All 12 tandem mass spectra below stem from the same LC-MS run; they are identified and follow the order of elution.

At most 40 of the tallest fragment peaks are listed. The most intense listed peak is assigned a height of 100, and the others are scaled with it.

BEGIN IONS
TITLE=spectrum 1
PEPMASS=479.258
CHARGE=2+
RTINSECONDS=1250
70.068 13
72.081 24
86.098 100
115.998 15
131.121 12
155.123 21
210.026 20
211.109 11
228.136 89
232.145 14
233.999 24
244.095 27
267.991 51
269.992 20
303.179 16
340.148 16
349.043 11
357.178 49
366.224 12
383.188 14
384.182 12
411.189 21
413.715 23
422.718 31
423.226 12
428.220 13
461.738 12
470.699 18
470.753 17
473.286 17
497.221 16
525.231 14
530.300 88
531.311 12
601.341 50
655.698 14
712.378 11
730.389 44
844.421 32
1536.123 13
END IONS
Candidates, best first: {"INEAGGIAGR": "99%"}
Measured neutral mass: 956.501 Da
Residues the ladder does not order: G6-I7, A8-R10
Interpreted peaks: 86.098 = imm L/I | 228.136 = b(2) | 530.300 = y(6) | 601.341 = y(7) | 357.178 = b(3) | 730.389 = y(8) | 844.421 = y(9) | 422.718 = y(9)(2+) | 244.095 = int NE | 413.715 = y(9)-18(2+) | 411.189 = b(4)-17 | 473.286 = y(5) | 470.753 = precursor-17(2+) | 340.148 = b(3)-17 | 303.179 = y(3) | 525.231 = b(6)-17 | 428.220 = b(4) | 712.378 = y(8)-18 | 211.109 = b(2)-17

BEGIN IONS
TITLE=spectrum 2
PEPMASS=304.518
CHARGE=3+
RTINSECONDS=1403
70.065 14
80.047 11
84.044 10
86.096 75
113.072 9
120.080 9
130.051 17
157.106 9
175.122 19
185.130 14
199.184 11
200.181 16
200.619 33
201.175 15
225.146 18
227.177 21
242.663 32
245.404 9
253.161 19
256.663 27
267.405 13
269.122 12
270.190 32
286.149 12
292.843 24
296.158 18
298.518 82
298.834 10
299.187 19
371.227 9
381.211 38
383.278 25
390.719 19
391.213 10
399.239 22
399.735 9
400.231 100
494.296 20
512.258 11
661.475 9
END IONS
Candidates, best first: {"IRLEPQR": "95%"}
Measured neutral mass: 910.532 Da
Residues the ladder does not order: P5-Q6
Interpreted peaks: 400.231 = y(3) | 298.518 = precursor-18(3+) | 86.096 = imm L/I | 200.619 = y(3)(2+) | 270.190 = b(2) | 256.663 = b(4)(2+) | 383.278 = b(3) | 399.239 = int RLE | 175.122 = y(1) | 70.065 = imm P | 286.149 = y(2)-17 | 84.044 = imm E-18 | 399.735 = y(6)(2+)

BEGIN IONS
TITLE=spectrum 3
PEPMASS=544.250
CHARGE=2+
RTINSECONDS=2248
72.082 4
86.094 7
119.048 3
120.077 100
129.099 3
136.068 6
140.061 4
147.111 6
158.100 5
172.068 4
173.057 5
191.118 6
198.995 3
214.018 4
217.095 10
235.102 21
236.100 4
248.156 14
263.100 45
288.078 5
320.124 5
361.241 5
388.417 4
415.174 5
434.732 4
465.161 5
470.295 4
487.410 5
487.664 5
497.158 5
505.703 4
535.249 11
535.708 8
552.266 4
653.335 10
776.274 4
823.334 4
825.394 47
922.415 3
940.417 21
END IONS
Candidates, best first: {"FDGDYEITK": "99%"}
Measured neutral mass: 1086.485 Da
Residues the ladder does not order: D4-E6
Interpreted peaks: 120.077 = imm F | 825.394 = y(7) | 263.100 = b(2) | 940.417 = y(8) | 235.102 = a(2) | 248.156 = y(2) | 86.094 = imm L/I | 147.111 = y(1) | 288.078 = int DGD | 361.241 = y(3) | 320.124 = b(3) | 129.099 = y(1)-18

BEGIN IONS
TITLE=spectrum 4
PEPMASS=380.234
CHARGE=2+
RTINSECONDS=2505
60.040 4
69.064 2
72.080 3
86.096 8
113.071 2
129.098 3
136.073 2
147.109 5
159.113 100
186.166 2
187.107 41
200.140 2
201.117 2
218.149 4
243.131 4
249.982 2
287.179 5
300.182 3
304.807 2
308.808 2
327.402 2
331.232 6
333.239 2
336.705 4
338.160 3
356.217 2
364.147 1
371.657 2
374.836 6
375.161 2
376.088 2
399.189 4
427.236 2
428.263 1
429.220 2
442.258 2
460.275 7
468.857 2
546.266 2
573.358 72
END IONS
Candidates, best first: {"SVLELAK": "95%"}
Measured neutral mass: 758.453 Da
Residues the ladder does not order: S1-V2, A6-K7
Interpreted peaks: 159.113 = a(2) | 573.358 = y(5) | 187.107 = b(2) | 86.096 = imm L/I | 460.275 = y(4) | 331.232 = y(3) | 287.179 = y(5)(2+) | 218.149 = y(2) | 243.131 = int LE | 72.080 = imm V | 356.217 = int LEL | 200.140 = y(2)-18

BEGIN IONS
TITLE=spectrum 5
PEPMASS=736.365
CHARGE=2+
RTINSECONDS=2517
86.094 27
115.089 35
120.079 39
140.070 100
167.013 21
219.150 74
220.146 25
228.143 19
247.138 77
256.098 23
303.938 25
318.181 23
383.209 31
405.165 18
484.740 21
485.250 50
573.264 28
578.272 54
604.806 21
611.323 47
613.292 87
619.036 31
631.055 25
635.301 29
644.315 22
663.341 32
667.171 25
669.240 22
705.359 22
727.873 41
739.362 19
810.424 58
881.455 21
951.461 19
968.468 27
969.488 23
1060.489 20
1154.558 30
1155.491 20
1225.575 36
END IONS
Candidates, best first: {"FVAGESAAGALDHAR": "99%"}
Measured neutral mass: 1470.715 Da
Residues the ladder does not order: F1-V2, G4-E5, A8-A10, L11-D12, H13-R15
Interpreted peaks: 613.292 = y(13)(2+) | 247.138 = b(2) | 219.150 = a(2) | 810.424 = y(8) | 611.323 = y(5) | 120.079 = imm F | 1225.575 = y(13) | 383.209 = y(3) | 1154.558 = y(12) | 573.264 = b(6)-18 | 86.094 = imm L/I | 968.468 = y(10) | 318.181 = b(3) | 644.315 = b(7)-18 | 881.455 = y(9) | 484.740 = y(10)(2+) | 228.143 = y(2)-18 | 951.461 = y(10)-17

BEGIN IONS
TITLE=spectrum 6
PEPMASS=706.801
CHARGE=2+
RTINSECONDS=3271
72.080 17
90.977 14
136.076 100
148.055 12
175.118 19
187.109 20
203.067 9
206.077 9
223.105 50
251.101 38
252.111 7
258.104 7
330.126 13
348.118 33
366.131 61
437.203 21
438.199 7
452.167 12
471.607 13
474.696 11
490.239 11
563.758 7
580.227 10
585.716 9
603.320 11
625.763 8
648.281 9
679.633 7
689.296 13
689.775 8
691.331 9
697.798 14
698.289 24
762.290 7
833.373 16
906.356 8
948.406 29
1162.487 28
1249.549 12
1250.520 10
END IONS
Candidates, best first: {"YSDVDDDLWER": "99%"}
Measured neutral mass: 1411.587 Da
Residues the ladder does not order: W9-E10
Interpreted peaks: 136.076 = imm Y | 366.131 = b(3) | 223.105 = a(2) | 251.101 = b(2) | 348.118 = b(3)-18 | 948.406 = y(7) | 1162.487 = y(9) | 698.289 = precursor-17(2+) | 175.118 = y(1) | 72.080 = imm V | 833.373 = y(6) | 697.798 = precursor-18(2+) | 330.126 = int DVD | 1249.549 = y(10) | 490.239 = y(3) | 603.320 = y(4) | 580.227 = b(5) | 203.067 = int SD

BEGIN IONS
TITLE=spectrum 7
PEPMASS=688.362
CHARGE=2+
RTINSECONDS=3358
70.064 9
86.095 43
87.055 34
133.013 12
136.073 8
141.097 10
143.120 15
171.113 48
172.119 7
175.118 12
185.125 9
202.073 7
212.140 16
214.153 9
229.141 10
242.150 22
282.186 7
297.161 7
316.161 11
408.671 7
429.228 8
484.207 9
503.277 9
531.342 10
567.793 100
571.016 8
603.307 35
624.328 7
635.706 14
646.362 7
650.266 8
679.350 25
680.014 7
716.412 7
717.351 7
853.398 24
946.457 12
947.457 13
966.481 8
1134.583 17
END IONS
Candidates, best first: {"GLAPALNDAYAATK": "90%"}
Measured neutral mass: 1374.709 Da
Residues the ladder does not order: G1-L2, P4-A5, N7-D8, A9-K14
Interpreted peaks: 567.793 = y(11)(2+) | 171.113 = b(2) | 86.095 = imm L/I | 603.307 = y(12)(2+) | 87.055 = imm N | 679.350 = precursor-18(2+) | 853.398 = y(8) | 242.150 = b(3) | 1134.583 = y(11) | 143.120 = a(2) | 70.064 = imm P | 214.153 = a(3) | 966.481 = y(9) | 624.328 = y(6) | 172.119 = b(2) isotope

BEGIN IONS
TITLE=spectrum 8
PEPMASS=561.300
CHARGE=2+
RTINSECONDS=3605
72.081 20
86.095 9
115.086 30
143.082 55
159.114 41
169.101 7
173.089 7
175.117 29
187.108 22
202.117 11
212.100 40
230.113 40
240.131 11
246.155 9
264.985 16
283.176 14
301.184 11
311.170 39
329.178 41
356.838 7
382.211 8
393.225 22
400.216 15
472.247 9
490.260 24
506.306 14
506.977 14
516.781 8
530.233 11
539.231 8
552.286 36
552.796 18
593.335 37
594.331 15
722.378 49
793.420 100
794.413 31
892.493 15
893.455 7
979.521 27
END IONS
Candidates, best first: {"AASVAESLFAR": "99%"}
Measured neutral mass: 1120.585 Da
Residues the ladder does not order: none
Interpreted peaks: 793.420 = y(7) | 143.082 = b(2) | 722.378 = y(6) | 159.114 = int SV-28 | 329.178 = b(4) | 212.100 = b(3)-18 | 230.113 = b(3) | 311.170 = b(4)-18 | 593.335 = y(5) | 552.286 = precursor-18(2+) | 115.086 = a(2) | 175.117 = y(1) | 979.521 = y(9) | 490.260 = y(9)(2+) | 393.225 = y(3) | 187.108 = int SV | 72.081 = imm V | 552.796 = precursor-17(2+) | 892.493 = y(8) | 400.216 = b(5) | 506.306 = y(4) | 301.184 = a(4) | 202.117 = a(3) | 246.155 = y(2) | 86.095 = imm L/I | 382.211 = b(5)-18 | 516.781 = y(10)-18(2+)

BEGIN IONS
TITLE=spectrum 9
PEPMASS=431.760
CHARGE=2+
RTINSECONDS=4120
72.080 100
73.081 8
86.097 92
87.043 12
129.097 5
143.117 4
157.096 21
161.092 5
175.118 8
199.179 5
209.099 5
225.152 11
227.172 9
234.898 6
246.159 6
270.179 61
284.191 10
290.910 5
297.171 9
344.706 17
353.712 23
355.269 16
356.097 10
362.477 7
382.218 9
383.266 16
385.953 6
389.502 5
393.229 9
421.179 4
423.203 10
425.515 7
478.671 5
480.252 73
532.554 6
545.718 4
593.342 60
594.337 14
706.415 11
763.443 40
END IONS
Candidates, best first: {"VGLLSFAR": "99%"}
Measured neutral mass: 861.505 Da
Residues the ladder does not order: none
Interpreted peaks: 72.080 = imm V | 86.097 = imm L/I | 480.252 = y(4) | 270.179 = b(3) | 593.342 = y(5) | 763.443 = y(7) | 353.712 = y(6)(2+) | 157.096 = b(2) | 344.706 = y(6)-18(2+) | 355.269 = a(4) | 383.266 = b(4) | 706.415 = y(6) | 393.229 = y(3) | 297.171 = y(5)(2+) | 382.218 = y(7)(2+) | 227.172 = int LL | 175.118 = y(1) | 246.159 = y(2) | 199.179 = int LL-28

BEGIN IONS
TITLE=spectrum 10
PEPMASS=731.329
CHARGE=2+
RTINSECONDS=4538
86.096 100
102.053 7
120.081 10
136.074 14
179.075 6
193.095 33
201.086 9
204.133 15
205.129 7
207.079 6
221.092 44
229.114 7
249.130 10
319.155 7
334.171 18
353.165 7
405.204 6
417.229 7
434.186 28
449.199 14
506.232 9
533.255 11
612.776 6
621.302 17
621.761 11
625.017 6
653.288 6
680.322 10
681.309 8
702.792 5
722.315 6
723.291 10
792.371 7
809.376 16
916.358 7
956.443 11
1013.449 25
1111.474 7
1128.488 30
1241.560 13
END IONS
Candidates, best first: {"GYIDGFEFVDDGK": "99%"}
Measured neutral mass: 1460.643 Da
Residues the ladder does not order: G1-Y2, G12-K13
Interpreted peaks: 86.096 = imm L/I | 221.092 = b(2) | 193.095 = a(2) | 1128.488 = y(10) | 434.186 = y(4) | 1013.449 = y(9) | 334.171 = b(3) | 809.376 = y(7) | 204.133 = y(2) | 136.074 = imm Y | 449.199 = b(4) | 1241.560 = y(11) | 533.255 = y(5) | 956.443 = y(8) | 680.322 = y(6) | 120.081 = imm F | 506.232 = b(5) | 1111.474 = y(10)-17 | 319.155 = y(3) | 102.053 = imm E | 612.776 = y(11)-17(2+) | 653.288 = b(6) | 722.315 = precursor-18(2+)

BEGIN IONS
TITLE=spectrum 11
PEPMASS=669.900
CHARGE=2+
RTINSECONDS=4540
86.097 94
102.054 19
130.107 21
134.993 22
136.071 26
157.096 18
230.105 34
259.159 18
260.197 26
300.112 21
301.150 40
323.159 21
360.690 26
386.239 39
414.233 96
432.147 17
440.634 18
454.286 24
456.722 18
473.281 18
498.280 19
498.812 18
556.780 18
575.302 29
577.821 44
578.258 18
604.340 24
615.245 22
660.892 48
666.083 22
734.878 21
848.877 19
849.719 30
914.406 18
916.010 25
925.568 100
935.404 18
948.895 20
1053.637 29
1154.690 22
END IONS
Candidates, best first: {"ALTGAPLAGVEVLK": "90%"}
Measured neutral mass: 1337.785 Da
Residues the ladder does not order: A1-L2, P6-V12, L13-K14
Interpreted peaks: 925.568 = y(9) | 414.233 = b(5) | 86.097 = imm L/I | 660.892 = precursor-18(2+) | 386.239 = a(5) | 1053.637 = y(11) | 260.197 = y(2) | 454.286 = y(9)-18(2+) | 1154.690 = y(12) | 102.054 = imm E | 498.812 = y(10)(2+)

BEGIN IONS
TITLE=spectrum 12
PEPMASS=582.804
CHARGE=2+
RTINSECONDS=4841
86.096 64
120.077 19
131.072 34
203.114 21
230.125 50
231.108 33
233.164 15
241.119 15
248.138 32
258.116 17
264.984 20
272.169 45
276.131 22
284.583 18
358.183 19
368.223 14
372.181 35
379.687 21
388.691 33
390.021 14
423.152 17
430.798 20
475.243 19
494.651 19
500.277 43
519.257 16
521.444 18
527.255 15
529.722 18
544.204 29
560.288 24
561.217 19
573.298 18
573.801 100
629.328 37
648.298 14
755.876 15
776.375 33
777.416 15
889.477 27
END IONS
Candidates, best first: {"QFLFEDLPR": "98%"}
Measured neutral mass: 1163.593 Da
Residues the ladder does not order: Q1-F2, L3-E5, D6-L7, P8-R9
Interpreted peaks: 573.801 = precursor-18(2+) | 86.096 = imm L/I | 272.169 = y(2) | 500.277 = y(4) | 248.138 = a(2) | 889.477 = y(7) | 276.131 = b(2) | 379.687 = y(6)-18(2+) | 120.077 = imm F | 519.257 = b(4)-17 | 368.223 = y(3)-17 | 648.298 = b(5)-17

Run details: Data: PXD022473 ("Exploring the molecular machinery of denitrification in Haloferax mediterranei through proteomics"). Material from Haloferax mediterranei ATCC 33500 was analysed. Membrane pellet solubilised with Triton X-100, enriched by DEAE-Sepharose then Q-Sepharose; TCA precipitation, reduction, alkylation, trypsin in-solution digestion, C18 desalting; Agilent 1290 LC with AdvanceBio peptide mapping column, 6550 QTOF, positive ESI, Auto MS/MS top 20. Experimental condition: strain: R-4 (ATCC 33500); material: membrane fraction (detergent micelles); genotype: wild type; treatment: anaerobic with 50 mM nitrate (denitrifying); time: 6 days anaerobic incubation; medium: 20% salt water with 0.5% yeast extract; extract: Triton X-100 solubilised membrane proteins; method: reversed-phase peptide LC, positive ESI QTOF, Auto MS/MS. Proteins were proteolysed with trypsin. Ion dissociation was performed by CID.